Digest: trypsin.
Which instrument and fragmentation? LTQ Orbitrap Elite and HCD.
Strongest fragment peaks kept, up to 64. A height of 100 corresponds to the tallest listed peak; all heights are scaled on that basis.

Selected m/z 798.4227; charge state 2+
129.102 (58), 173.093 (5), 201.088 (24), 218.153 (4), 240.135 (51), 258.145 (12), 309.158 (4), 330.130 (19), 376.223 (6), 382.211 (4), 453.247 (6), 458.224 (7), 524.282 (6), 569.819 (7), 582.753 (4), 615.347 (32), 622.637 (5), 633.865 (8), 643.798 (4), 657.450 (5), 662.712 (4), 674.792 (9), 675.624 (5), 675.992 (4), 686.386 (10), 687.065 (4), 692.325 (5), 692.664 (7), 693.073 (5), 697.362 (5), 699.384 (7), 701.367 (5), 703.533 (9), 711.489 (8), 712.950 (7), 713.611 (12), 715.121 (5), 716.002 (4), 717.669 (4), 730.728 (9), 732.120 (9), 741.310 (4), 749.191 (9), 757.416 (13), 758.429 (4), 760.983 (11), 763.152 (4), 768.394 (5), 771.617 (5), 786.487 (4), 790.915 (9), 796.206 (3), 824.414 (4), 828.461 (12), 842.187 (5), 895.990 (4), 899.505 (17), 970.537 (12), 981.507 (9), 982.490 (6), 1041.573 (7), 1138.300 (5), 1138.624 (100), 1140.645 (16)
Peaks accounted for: 218.153 (y2 +AK), 376.223 (y4 +SA), 615.347 (y7 +PAA), 686.386 (y8 +A), 757.416 (y9 +A), 828.461 (y10 +A), 899.505 (y11 +A), 970.537 (y12 +A), 1041.573 (y13 +A), 1138.624 (y14 +P), 569.819 (y14++), 633.865 (y15++ +K), 201.088 (b2 +AE), 330.130 (b3 +E), 458.224 (b4 +K), 697.362 (b7 +PAA), 768.394 (b8 +A), 981.507 (b11 +AAA), 129.102 (y1-H2O), 173.093 (a2), 240.135 (internal PAA), 258.145 (internal EK), 382.211 (internal PAAAA), 453.247 (internal PAAAAA)
Match: AEEKPAAAAAAPAASAAK
Assignment confidence: very strong
Modifications: none | Mass error: -0.4 ppm | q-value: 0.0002 | Order not fixed by the main ion series: A1-E2, P12-A14, S15-A16, A17-K18